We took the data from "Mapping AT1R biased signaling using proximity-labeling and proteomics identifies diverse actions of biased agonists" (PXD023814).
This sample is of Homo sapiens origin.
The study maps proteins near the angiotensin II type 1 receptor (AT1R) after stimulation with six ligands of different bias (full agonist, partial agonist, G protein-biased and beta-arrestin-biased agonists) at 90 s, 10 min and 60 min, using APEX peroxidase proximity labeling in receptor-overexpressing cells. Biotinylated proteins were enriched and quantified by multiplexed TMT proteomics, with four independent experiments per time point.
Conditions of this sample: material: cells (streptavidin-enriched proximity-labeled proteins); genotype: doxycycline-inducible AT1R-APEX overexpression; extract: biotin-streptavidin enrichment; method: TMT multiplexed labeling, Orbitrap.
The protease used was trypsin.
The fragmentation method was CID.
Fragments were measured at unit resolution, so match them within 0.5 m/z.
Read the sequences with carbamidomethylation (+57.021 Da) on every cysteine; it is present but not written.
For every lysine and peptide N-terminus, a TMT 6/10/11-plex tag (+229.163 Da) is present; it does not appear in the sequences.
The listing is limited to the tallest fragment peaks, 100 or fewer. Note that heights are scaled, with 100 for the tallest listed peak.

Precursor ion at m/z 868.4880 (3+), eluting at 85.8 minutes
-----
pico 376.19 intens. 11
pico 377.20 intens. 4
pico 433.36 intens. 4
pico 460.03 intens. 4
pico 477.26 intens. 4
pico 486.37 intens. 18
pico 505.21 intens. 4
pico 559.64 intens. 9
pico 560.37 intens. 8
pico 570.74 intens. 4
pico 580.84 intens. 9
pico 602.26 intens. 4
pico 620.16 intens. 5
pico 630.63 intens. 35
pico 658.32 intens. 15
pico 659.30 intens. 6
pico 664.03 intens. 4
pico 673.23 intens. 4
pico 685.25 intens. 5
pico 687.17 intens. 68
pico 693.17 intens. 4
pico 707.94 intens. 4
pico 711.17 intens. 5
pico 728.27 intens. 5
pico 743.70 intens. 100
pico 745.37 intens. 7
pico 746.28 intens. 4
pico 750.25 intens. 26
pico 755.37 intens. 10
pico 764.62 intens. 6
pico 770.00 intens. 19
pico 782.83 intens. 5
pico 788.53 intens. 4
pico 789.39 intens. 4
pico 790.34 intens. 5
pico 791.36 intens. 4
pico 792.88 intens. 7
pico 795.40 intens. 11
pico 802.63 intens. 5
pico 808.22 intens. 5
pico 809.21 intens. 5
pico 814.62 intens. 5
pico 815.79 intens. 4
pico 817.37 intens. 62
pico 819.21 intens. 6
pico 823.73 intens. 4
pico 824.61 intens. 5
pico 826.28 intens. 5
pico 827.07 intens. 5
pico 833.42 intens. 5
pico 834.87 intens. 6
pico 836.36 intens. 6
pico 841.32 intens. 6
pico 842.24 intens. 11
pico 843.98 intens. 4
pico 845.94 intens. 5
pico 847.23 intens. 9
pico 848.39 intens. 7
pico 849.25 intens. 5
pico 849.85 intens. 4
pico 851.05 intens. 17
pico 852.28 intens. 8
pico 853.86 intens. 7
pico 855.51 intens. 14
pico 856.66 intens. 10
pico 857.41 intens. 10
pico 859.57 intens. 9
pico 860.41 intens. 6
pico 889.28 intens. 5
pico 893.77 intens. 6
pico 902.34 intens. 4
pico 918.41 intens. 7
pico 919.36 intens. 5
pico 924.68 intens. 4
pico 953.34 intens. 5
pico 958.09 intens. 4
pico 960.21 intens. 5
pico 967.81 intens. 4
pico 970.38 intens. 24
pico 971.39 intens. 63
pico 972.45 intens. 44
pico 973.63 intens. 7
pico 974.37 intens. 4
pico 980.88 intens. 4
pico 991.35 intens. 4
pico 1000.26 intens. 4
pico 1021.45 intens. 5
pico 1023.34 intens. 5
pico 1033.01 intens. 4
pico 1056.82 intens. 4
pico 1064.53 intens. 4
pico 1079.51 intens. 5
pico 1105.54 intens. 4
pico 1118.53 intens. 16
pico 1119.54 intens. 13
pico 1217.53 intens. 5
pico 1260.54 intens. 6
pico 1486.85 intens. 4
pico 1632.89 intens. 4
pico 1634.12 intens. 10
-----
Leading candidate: SLDPLYNQVLLFPESPQGK
Probability correct: 99%
PTMs: only the fixed ones
Calculated mass: 2602.4412 Da
Error: +0.4 ppm
Intensity explained: 52%
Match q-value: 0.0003
From protein: Regulating synaptic membrane exocytosis protein 4 (RIMS4, Q9H426)
Protein positions: 176-194
Protein's organism: Homo sapiens
Marked peaks:
- y1, 376.19
- y1 isotope, 377.20
- y2, 433.36
- y7^2+, 486.37
- y8^2+, 559.64
- b8^2+, 580.84
- b9^2+, 630.63
- y4, 658.32
- y4 isotope, 659.30
- b10^2+, 687.17
- b11^2+, 743.70
- y5, 745.37
- y5 isotope, 746.28
- b5, 755.37
- b12^2+, 817.37
- y6-17, 857.41
- b6, 918.41
- b6 isotope, 919.36
- y7, 971.39
- y7 isotope, 972.45
- y8, 1118.53
- y8 isotope, 1119.54
- b12, 1632.89